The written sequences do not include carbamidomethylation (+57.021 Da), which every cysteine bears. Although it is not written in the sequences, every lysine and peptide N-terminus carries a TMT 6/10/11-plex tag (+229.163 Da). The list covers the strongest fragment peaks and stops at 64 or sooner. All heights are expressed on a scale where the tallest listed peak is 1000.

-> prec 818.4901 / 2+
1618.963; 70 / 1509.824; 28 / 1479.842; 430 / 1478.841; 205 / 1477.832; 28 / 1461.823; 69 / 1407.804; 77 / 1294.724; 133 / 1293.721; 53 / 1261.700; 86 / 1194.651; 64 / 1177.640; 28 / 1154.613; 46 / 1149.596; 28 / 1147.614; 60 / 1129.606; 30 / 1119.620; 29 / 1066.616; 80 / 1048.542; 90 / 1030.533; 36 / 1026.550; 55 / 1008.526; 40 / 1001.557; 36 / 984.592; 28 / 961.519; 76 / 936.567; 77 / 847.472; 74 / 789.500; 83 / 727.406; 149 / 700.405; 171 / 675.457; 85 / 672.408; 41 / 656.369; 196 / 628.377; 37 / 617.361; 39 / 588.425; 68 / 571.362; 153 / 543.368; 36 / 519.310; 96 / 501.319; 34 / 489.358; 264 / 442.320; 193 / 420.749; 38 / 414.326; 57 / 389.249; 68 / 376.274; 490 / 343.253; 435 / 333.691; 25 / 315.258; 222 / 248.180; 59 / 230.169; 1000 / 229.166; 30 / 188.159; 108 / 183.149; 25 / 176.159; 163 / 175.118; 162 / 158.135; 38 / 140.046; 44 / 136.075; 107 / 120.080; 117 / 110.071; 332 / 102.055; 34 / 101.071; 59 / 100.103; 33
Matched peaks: {"376.274": "y1 +K", "489.358": "y2 +L", "588.425": "y3 +V", "675.457": "y4 +S", "789.500": "y5 +N", "936.567": "y6 +F", "1194.651": "y8 +EE", "1293.721": "y9 +V", "343.253": "b1 +L", "442.320": "b2 +V", "571.362": "b3 +E", "700.405": "b4 +E", "847.472": "b5 +F", "961.519": "b6 +N", "1048.542": "b7 +S", "1147.614": "b8 +V", "1030.533": "b7-H2O", "1129.606": "b8-H2O", "315.258": "a1", "414.326": "a2", "543.368": "a3", "672.408": "a4", "1119.620": "a8", "102.055": "imm(E)", "120.080": "imm(F)", "230.169": "intact tag"}
Matches:
* LVEEFNSVLK [near certain, 99%]
Modifications: only the fixed ones
Theoretical neutral mass: 1634.9649 Da
Intensity explained: 55%
Backbone bonds with an ion: 9 of 9
Organism: Nematostella vectensis
Stretches of unproven order: none

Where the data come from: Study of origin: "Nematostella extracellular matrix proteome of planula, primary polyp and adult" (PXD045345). Biological source: Nematostella vectensis. Sample details: material: decellularized mesoglea (extracellular matrix). Protease for the digest: trypsin. MS used: Q Exactive.